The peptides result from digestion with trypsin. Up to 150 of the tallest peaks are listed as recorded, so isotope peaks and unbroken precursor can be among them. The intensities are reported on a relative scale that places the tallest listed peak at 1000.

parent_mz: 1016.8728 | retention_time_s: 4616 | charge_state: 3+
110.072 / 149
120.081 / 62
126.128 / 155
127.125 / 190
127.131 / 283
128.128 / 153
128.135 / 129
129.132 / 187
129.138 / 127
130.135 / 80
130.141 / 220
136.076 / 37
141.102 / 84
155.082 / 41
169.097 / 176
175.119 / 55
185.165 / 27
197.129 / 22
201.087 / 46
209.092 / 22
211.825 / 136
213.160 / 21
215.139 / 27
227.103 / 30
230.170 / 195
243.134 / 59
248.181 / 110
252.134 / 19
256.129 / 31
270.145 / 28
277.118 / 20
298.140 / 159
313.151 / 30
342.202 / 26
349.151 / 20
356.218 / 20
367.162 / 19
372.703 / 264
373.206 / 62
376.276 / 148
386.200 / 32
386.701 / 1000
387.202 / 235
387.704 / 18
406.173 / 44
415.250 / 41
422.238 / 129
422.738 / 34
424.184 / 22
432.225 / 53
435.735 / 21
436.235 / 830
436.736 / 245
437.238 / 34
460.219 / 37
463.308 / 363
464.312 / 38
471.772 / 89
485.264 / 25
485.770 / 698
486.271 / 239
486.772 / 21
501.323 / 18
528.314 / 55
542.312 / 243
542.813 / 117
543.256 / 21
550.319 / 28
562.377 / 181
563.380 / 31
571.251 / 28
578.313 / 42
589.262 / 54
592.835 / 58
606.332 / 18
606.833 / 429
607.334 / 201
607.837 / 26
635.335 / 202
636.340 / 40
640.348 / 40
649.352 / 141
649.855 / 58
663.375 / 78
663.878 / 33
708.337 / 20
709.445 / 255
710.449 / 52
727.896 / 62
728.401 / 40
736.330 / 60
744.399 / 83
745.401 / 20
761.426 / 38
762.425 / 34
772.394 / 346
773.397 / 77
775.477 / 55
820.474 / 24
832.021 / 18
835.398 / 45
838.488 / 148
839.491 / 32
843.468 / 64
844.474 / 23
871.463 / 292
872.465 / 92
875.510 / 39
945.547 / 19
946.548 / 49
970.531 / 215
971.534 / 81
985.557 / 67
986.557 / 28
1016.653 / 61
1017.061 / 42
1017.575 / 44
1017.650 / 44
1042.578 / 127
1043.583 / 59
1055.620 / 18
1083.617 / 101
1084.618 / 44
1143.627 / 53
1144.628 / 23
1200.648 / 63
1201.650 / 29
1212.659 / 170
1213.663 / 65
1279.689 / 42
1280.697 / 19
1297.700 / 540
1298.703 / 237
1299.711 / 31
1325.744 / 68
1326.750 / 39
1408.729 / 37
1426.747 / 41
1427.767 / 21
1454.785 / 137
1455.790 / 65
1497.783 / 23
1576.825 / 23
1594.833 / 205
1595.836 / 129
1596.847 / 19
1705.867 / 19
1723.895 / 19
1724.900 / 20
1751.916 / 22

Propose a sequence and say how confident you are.
- [TMT6plex]-GQYGHVVIELEPAEPGTGFEFVSK[TMT6plex] (99%)

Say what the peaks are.
110.072	imm(H)
120.081	imm(F)
126.128	reporter ion
127.125	reporter ion
127.131	reporter ion
128.128	reporter ion
128.135	reporter ion
129.132	reporter ion
129.138	reporter ion
130.135	reporter ion
130.141	reporter ion
136.076	imm(Y)
141.102	internal PA-CO
155.082	internal PG
169.097	internal PA
185.165	internal VI-CO
201.087	internal AE
209.092	internal EP-H2O
213.160	internal VI
215.139	internal IE-CO
227.103	internal EP
230.170	tag ion
243.134	internal IE
256.129	internal PGT
277.118	internal FE
298.140	internal EPA
313.151	internal PGTG
342.202	internal VIE
349.151	internal QYG
356.218	internal IEL
376.276	y1
386.701	b5^2
387.202	b5^2 iso1
387.704	b5^2 iso2
415.250	b2
424.184	internal FEF
436.235	b6^2
436.736	b6^2 iso1
437.238	b6^2 iso2
460.219	internal PGTGF
463.308	y2
464.312	y2 iso1
485.264	internal IELE
485.770	b7^2
486.271	b7^2 iso1
486.772	b7^2 iso2
542.312	b8^2
542.813	b8^2 iso1
550.319	a3
562.377	y3
563.380	y3 iso1
578.313	b3
589.262	internal PGTGFE
606.833	b9^2
607.334	b9^2 iso1
607.837	b9^2 iso2
635.335	b4
636.340	b4 iso1
640.348	y10-H2O^2
649.352	y10^2
649.855	y10^2 iso1
663.375	b10^2
663.878	b10^2 iso1
709.445	y4
710.449	y4 iso1
727.896	b11^2
728.401	b11^2 iso1
744.399	a5
745.401	a5 iso1
772.394	b5
773.397	b5 iso1
820.474	y5-H2O
838.488	y5
839.491	y5 iso1
843.468	a6
844.474	a6 iso1
871.463	b6
872.465	b6 iso1
970.531	b7
971.534	b7 iso1
985.557	y6
986.557	y6 iso1
1042.578	y7
1043.583	y7 iso1
1055.620	a8
1083.617	b8
1084.618	b8 iso1
1143.627	y8
1144.628	y8 iso1
1200.648	y9
1201.650	y9 iso1
1212.659	b9
1213.663	b9 iso1
1279.689	y10-H2O
1280.697	y10-H2O iso1
1297.700	y10
1298.703	y10 iso1
1299.711	y10 iso2
1325.744	b10
1326.750	b10 iso1
1408.729	y11-H2O
1426.747	y11
1454.785	b11
1455.790	b11 iso1
1497.783	y12
1576.825	y13-H2O
1594.833	y13
1595.836	y13 iso1
1596.847	y13 iso2
1705.867	y14-H2O
1751.916	b14

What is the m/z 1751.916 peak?
m/z 1751.916 is labelled b14, which refers to the first 14 residues (GQYGHVVIELEPAE), charge 1+.